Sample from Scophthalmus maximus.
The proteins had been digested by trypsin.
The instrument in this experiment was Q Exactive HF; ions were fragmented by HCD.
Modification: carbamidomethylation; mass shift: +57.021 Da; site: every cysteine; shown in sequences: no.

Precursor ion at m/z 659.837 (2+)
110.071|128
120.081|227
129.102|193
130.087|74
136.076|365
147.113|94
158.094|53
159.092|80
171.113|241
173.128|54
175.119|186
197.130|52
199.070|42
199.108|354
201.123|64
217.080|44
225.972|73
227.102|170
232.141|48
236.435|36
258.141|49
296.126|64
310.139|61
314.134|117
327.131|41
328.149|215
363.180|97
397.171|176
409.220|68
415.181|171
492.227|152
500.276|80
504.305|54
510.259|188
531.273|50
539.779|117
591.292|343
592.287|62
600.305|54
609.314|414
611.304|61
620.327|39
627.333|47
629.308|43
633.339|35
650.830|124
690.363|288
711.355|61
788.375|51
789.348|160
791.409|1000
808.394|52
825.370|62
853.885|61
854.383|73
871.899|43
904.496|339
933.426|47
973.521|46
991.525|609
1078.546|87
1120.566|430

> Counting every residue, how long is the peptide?
It contains 12 residues.

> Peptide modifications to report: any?
No, nothing to report.

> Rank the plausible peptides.
TPESITVVEMGR
Reliability: confident
Next best: nothing close

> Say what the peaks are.
y7 791.409; y9 991.525; y10 1120.566; y11 2+ 609.314; b2 199.108; y5 591.292; y8 904.496; y6 690.363; a2 171.113; b3 328.149; b5-H2O 510.259; y1 175.119; b4-H2O 397.171; b4 415.181; PE internal 227.102; y4 492.227; precursor-H2O 2+ 650.830; PES internal 314.134; y3 363.180; SI internal 201.123; PES-H2O internal 296.126; b6-H2O 611.304; b3-H2O 310.139; SI-CO internal 173.128; y11-H2O 2+ 600.305; y1-NH3 158.094; y2 232.141; PESITV internal 627.333; y9-H2O 973.521; ES internal 217.080; b6 629.308; ES-H2O internal 199.070

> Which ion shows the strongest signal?
m/z 791.409 is labelled y7, which refers to the last 7 residues (TVVEMGR), charge 1+.